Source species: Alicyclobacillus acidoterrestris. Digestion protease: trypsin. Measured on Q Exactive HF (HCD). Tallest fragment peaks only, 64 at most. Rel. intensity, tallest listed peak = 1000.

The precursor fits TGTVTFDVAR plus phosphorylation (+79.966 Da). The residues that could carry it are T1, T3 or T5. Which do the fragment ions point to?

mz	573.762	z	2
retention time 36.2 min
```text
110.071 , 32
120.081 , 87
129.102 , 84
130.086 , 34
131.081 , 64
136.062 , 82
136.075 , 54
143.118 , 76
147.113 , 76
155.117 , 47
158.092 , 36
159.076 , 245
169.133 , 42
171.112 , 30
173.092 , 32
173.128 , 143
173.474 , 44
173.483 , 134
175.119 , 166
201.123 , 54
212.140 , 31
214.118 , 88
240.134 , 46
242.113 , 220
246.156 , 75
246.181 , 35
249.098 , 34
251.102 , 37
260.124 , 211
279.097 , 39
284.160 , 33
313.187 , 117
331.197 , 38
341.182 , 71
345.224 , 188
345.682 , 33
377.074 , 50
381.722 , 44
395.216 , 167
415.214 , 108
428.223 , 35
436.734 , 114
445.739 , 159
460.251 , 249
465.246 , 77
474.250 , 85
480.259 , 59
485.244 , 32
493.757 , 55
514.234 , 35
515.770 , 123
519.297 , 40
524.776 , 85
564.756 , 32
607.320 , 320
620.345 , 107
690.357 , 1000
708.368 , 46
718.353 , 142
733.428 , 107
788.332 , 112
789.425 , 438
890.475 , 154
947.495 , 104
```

Placement on T5 fits b_3 at 260.124 and y_6 at 788.332; placement on T3 does not. b_2 at 159.076, b_3 at 260.124 and y_6 at 788.332 can be matched with the modification on T5, but not with it on T1. The modification lies on T5, hence TGTVT[Phospho]FDVAR.

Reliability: almost certain
Matched peaks: 690.357 -> y_6-98, 789.425 -> y_7-98, 607.320 -> y_5, 460.251 -> y_4, 159.076 -> b_2, 242.113 -> b_3-18, 260.124 -> b_3, 345.224 -> y_3, 395.216 -> y_7-98^2, 175.119 -> y_1, 445.739 -> y_8-98^2, 890.475 -> y_8-98, 173.128 -> int. TV-28, 788.332 -> y_6, 947.495 -> y_9-98, 120.081 -> imm(F), 524.776 -> precursor-98^2, 474.250 -> y_9-98^2, 143.118 -> int. VA-28, 246.156 -> y_2, 341.182 -> b_4-18, 131.081 -> a_2, 201.123 -> int. TV, 158.092 -> y_1-17, 514.234 -> y_9-18^2, 345.682 -> y_6-98^2, 564.756 -> precursor-18^2, 171.112 -> int. VA